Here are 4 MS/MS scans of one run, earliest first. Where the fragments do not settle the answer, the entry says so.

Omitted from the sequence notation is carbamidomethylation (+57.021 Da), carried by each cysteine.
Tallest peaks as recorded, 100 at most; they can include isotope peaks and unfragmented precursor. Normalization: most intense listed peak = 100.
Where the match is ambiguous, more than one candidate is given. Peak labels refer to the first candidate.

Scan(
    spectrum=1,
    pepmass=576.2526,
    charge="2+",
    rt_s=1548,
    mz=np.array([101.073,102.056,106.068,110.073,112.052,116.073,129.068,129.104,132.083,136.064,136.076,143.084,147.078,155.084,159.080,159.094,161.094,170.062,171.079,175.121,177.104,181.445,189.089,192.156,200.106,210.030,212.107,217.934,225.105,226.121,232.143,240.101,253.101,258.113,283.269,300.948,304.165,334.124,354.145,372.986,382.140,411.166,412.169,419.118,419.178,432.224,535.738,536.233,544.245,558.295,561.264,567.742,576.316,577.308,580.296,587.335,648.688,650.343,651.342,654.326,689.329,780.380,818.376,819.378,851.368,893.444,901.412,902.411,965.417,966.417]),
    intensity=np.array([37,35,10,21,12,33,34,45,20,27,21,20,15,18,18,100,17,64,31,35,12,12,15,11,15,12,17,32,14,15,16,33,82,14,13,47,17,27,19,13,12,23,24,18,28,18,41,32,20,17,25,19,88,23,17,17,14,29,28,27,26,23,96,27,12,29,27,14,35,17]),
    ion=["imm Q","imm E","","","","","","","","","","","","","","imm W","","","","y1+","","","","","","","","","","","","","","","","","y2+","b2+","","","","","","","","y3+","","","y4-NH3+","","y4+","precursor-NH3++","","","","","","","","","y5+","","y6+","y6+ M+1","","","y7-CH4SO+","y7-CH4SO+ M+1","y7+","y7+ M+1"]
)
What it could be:
#1 WM(ox)EQEQER, probability 99%
Monoisotopic mass: 1150.4713 Da | Mass error: +16.8 ppm | Specificity: one end was not made by the enzyme

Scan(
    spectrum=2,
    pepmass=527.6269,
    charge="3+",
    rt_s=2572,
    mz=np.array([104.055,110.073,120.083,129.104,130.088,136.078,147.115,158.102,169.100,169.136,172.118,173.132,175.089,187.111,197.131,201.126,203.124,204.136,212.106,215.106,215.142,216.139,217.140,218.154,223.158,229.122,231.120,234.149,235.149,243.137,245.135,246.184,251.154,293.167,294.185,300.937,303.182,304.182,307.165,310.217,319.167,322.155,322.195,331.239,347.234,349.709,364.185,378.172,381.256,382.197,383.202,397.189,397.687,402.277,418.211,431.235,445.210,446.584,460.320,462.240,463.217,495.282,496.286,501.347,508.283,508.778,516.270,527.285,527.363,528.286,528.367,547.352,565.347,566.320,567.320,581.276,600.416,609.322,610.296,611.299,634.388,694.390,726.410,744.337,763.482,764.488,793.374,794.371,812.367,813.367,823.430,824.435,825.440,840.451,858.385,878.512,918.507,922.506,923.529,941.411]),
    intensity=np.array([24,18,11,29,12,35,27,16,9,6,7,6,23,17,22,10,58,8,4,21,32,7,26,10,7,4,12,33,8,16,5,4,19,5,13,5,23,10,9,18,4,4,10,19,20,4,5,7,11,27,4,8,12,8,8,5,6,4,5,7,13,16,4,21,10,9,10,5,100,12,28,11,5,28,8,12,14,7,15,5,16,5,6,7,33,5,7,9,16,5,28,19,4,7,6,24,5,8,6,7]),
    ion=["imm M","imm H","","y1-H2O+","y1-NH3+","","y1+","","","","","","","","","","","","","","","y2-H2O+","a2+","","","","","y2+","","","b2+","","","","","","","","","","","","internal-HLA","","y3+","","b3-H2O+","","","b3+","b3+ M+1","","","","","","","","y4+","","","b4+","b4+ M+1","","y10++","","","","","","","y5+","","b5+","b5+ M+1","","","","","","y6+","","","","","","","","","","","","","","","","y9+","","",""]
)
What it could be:
#1 MIHLAPNT(-h2o)SSSIISK, probability 80%
#2 MIHLAPNTS(-h2o)SSIISK, probability 5%
Source protein: Fe-S cluster assembly protein SufB (sufB, A0A1D2KL64)

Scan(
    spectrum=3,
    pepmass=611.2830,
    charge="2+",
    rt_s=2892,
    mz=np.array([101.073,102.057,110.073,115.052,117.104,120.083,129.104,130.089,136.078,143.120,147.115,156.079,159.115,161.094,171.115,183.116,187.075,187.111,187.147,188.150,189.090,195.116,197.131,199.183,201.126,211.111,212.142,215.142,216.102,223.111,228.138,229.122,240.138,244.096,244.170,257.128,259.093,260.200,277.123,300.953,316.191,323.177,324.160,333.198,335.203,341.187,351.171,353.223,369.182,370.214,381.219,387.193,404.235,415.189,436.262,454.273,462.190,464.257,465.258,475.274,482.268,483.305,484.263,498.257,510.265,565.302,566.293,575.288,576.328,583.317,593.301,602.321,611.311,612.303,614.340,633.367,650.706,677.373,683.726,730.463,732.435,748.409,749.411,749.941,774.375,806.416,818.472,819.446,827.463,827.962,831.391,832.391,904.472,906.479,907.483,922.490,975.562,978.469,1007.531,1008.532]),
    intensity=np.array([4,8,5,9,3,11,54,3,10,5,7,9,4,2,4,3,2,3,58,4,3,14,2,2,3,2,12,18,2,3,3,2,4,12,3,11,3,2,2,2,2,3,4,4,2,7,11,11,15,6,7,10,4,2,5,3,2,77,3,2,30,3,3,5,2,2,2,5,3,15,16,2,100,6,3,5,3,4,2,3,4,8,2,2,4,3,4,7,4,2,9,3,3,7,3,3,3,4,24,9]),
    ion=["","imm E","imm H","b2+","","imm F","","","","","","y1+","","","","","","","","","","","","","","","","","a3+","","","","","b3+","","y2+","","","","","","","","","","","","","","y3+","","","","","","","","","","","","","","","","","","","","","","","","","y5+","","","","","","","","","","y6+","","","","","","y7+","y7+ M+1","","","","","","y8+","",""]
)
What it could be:
#1 GGEFGCMIITH, probability 90%
Monoisotopic mass: 1220.5318 Da | Mass error: +16.1 ppm | Source protein: Fe-S cluster assembly ATPase SufC (sufC, A0A291KH10) | Specificity: one end was not made by the enzyme

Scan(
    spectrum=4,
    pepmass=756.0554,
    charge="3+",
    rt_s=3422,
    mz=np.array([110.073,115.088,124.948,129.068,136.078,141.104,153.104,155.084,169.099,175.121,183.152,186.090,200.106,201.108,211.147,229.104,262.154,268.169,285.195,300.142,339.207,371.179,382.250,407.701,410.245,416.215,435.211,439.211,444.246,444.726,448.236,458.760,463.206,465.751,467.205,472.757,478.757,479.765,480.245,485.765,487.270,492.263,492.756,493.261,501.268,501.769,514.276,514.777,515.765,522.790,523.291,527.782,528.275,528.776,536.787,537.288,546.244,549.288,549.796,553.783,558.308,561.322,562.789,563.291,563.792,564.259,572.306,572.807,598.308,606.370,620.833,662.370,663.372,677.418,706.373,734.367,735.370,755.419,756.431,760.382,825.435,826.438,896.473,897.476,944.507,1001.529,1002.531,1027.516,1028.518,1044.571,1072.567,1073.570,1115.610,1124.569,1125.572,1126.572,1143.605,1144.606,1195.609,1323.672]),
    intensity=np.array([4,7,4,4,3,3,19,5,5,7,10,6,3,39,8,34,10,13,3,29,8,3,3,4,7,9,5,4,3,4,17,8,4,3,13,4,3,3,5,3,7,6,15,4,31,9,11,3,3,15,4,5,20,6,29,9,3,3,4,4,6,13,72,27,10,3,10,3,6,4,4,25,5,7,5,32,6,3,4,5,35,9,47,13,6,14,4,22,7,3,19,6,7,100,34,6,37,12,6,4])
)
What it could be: no confident match

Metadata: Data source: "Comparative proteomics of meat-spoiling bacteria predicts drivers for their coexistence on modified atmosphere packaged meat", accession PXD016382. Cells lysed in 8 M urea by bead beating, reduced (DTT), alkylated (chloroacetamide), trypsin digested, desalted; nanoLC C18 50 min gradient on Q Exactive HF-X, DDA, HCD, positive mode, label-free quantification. Sample conditions: material: bacterial cells; medium: meat simulation medium; time: exponential growth phase. Digestion enzyme: trypsin. Mass spectrometer: Q Exactive HF-X. Fragmentation method: HCD.